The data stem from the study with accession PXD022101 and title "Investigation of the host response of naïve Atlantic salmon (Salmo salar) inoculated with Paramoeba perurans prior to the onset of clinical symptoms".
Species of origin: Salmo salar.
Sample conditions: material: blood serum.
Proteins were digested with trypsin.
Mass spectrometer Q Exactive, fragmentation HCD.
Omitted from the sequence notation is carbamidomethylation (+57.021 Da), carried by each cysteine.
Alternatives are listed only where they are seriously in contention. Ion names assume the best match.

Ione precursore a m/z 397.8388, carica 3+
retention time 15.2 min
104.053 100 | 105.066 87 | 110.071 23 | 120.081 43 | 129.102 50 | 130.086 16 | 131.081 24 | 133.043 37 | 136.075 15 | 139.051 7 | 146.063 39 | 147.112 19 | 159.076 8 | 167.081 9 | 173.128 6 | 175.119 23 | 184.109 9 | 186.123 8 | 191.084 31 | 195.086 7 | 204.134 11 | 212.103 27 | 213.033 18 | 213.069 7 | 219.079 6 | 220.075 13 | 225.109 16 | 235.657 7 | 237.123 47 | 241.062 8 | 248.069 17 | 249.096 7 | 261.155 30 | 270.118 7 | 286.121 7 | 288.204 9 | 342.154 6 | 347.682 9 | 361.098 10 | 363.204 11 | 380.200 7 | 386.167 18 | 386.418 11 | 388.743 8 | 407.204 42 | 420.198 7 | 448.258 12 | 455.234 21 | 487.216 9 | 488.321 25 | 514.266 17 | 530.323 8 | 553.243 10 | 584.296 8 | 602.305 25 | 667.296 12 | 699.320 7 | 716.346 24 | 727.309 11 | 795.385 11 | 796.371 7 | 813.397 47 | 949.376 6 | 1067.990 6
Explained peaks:
147.11 y1 +K
204.13 y2 +G
261.16 y3 +G
131.08 y3++
455.23 y5 +GH
602.31 y6 +F
716.35 y7 +N
813.40 y8 +P
407.20 y8++
487.22 y9++ +C
219.08 b2 +MS
129.10 y1-H2O
130.09 y1-NH3
186.12 y2-H2O
380.20 y4-H2O
699.32 y7-NH3
796.37 y8-NH3
361.10 b3-H2O
191.08 a2
184.11 int. PN-CO
195.09 int. GH
212.10 int. PN
220.08 int. SC-CO
248.07 int. SC
342.15 int. FGH
104.05 M immonium
110.07 H immonium
120.08 F immonium
133.04 C(cam) immonium
Interpretation: MSCPNFGHGGK, 0.99
Formula: C49H74N16O15S2; Calculated mass: 1190.4961 Da; Error: -1.3 ppm; Share of listed intensity explained: 57%; Species: Salmo salar; Order taken from the database: M1-S2, G7-H8